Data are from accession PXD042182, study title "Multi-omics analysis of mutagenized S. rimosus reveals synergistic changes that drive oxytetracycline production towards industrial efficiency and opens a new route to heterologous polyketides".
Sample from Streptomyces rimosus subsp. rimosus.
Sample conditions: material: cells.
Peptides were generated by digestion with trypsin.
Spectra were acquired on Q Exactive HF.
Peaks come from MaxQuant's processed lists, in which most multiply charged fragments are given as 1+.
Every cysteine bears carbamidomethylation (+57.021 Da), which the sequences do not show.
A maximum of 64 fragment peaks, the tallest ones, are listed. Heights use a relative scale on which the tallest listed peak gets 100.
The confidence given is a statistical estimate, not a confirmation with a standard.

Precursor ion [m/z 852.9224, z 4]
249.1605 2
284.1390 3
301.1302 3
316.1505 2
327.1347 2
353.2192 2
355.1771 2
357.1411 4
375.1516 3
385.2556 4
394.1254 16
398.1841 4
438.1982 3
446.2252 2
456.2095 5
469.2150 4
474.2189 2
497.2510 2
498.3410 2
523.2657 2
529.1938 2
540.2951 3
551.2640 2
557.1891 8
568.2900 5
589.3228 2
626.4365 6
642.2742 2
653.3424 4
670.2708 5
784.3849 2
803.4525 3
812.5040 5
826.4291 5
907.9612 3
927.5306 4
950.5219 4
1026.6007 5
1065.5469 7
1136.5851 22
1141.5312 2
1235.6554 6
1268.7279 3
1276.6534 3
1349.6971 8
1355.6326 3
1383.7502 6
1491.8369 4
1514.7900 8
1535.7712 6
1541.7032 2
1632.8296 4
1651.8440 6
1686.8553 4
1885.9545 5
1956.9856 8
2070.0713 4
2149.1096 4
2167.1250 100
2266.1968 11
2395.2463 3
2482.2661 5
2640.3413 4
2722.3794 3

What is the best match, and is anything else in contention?
1) DDYYLVGTSEVPLAAYHMDEIVDADKLPLR [99%]

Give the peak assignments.
301.1302: int(YH), 316.1505: int(SEV), 327.1347: int(YY), 353.2192: int(PLAA), 375.1516: int(GTSE), 385.2556: y3+, 394.1254: b3+, 498.3410: y4+, 529.1938: a4+, 557.1891: b4+, 626.4365: y5+, 642.2742: a5+, 653.3424: int(PLAAYH), 670.2708: b5+, 812.5040: y7+, 826.4291: y14++, 907.9612: y15++, 927.5306: y8+, 1026.6007: y9+, 1268.7279: y11+, 1383.7502: y12+, 1514.7900: y13+, 1651.8440: y14+, 1885.9545: y16+, 1956.9856: y17+, 2070.0713: y18+, 2149.1096: y19-H2O+, 2167.1250: y19+, 2266.1968: y20+, 2395.2463: y21+, 2482.2661: y22+, 2640.3413: y24+, 2722.3794: y25-NH3+

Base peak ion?
m/z: 2167.1250 | Ion: y19+ | Description: the last 19 residues (PLAAYHMDEIVDADKLPLR), charge 1+